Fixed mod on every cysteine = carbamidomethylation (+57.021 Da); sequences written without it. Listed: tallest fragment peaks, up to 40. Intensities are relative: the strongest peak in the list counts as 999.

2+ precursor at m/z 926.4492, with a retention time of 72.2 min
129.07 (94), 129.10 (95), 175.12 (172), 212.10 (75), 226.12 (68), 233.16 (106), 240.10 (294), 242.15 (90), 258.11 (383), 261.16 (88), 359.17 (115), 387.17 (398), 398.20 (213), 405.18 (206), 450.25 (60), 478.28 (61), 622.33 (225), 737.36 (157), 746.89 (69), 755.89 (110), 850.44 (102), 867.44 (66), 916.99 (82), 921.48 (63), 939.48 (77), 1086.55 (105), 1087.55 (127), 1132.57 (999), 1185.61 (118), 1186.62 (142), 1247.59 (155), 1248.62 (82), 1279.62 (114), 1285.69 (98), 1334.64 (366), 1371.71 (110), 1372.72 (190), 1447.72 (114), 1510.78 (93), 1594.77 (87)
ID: EQFLSDPNALDATFQR
Confidence in the match: near certain
Calculated monoisotopic mass: 1850.8799 Da | Error: +2.1 ppm | Intensity explained: 64% | Backbone bonds with an ion: 11 of 15 | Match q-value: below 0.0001 | Organism: Myxococcus xanthus | Stretches of unproven order: E1-Q2, P7-N8, A12-T13, F14-Q15
Matched peaks:
- y1, 175.12
- internal-PN, 212.10
- internal-FL-CO, 233.16
- b2-H2O, 240.10
- b2, 258.11
- internal-FL, 261.16
- b3-H2O, 387.17
- b3, 405.18
- y3, 450.25
- y5, 622.33
- y6, 737.36
- y7, 850.44
- y8, 921.48
- y10, 1132.57
- y11, 1247.59
- y12, 1334.64
- y13, 1447.72
- y14, 1594.77

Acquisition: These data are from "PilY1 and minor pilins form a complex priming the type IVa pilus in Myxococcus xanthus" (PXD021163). Sample source (organism): Myxococcus xanthus DK 1622. Conditions of this sample: strain: DK1622 derivative. The protease used was trypsin. The instrument used was Q Exactive.